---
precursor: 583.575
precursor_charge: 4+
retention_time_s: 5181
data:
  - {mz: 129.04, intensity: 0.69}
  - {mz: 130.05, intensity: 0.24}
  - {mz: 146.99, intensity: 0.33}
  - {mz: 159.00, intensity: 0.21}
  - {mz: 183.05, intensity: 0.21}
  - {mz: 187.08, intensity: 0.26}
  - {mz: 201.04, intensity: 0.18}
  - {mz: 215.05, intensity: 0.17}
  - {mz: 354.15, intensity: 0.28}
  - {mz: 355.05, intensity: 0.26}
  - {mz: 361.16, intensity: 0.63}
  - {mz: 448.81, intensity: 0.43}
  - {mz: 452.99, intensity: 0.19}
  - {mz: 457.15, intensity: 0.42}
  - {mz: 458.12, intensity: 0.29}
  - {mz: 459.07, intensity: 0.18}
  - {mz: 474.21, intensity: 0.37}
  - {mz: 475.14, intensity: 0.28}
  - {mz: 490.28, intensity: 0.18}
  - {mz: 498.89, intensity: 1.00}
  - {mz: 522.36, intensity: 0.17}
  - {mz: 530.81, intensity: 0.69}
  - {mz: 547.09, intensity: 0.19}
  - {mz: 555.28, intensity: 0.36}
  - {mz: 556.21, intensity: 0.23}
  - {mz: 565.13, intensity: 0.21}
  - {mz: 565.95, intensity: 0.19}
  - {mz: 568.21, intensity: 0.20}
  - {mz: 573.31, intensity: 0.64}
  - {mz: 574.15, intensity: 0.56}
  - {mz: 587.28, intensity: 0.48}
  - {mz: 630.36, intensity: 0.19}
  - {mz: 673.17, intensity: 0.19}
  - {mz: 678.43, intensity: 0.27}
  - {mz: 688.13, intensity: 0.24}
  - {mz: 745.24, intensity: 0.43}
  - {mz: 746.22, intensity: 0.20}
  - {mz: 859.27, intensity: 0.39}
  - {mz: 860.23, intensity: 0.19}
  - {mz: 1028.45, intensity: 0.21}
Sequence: KVAGM[+15.9949]AKPNM[+15.9949]IISVNGDVITIK
Match confidence: secure, 99%
Modifications: oxidation on M5 and oxidation on M10; Elemental formula: C101H179N27O31S2; Monoisotopic mass: 2330.2702 Da; Backbone bonds with an ion: 8 of 21; Protein match: Fatty acid-binding protein, adipocyte (FABP4, P15090); Residues: 32-53; Stretches of unproven order: K1-M10, I12-V14, G16-D17, T20-I21
Peak identities:
y1 146.99
y3 361.16
y4 474.21
y5 573.31
y7 745.24
y8 859.27
b10++ 530.81
b11++ 587.28
y1-H2O 129.04
y5-H2O 555.28
y10-NH3 1028.45
b9++ or y4-NH3 457.15
b13-H2O++ or y19+++ 678.43
y7 13C 746.22
y8 13C 860.23

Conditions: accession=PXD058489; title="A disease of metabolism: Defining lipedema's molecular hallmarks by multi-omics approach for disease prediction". The sample was taken from Homo sapiens. Sample details: run type: fraction series; material: subcutaneous adipose tissue; fraction: gel slice 1. The peptides result from digestion with trypsin. Run on Orbitrap Fusion Lumos. Fragments were measured at unit resolution, so match them within 0.5 m/z.